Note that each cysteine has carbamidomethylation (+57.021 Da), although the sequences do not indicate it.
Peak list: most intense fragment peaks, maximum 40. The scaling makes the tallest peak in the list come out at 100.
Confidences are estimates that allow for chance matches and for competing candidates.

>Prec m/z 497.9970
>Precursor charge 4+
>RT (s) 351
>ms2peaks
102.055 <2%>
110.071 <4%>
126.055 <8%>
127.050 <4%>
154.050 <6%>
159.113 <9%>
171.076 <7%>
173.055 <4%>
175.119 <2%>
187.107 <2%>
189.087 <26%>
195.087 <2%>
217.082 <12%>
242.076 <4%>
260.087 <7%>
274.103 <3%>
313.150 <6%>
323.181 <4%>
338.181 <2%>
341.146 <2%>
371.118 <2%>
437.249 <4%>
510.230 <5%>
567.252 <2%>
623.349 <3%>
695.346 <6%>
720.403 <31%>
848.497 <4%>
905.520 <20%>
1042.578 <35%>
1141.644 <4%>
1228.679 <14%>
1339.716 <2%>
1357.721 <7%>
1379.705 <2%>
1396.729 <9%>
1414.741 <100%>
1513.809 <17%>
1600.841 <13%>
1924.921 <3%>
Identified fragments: 175.119 y1, 338.181 y2, 437.249 y3, 623.349 y5, 720.403 y6, 848.497 y7, 905.520 y8, 1042.578 y9, 1141.644 y10, 1228.679 y11, 1357.721 y12, 1414.741 y13, 1513.809 y14, 1600.841 y15, 217.082 b2, 274.103 b3, 1339.716 y12-H2O, 1396.729 y13-H2O, 371.118 b4-H2O, 189.087 a2, 159.113 internal SV-CO, 173.055 internal GD, 187.107 internal SV, 195.087 internal HG, 242.076 internal GDS-H2O, 260.087 internal GDS, 323.181 internal HGK, 102.055 immonium E, 110.071 immonium H
Hits: {"SEGDSVGESVHGKPSVVYR": "very high"}
Intensity explained: 87%
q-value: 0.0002
Precursor neutral mass: 1987.959 Da
Order not fixed by the main ion series: S1-E2, S15-V16

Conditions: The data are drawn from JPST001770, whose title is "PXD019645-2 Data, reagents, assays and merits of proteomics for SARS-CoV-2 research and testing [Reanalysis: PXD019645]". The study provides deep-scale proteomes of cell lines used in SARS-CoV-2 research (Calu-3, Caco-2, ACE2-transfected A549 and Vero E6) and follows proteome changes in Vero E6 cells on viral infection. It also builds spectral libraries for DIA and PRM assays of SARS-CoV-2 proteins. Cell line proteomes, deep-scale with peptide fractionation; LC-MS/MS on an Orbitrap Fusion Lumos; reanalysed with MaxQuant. Protein cleavage by trypsin. Acquisition instrument: Orbitrap Fusion Lumos.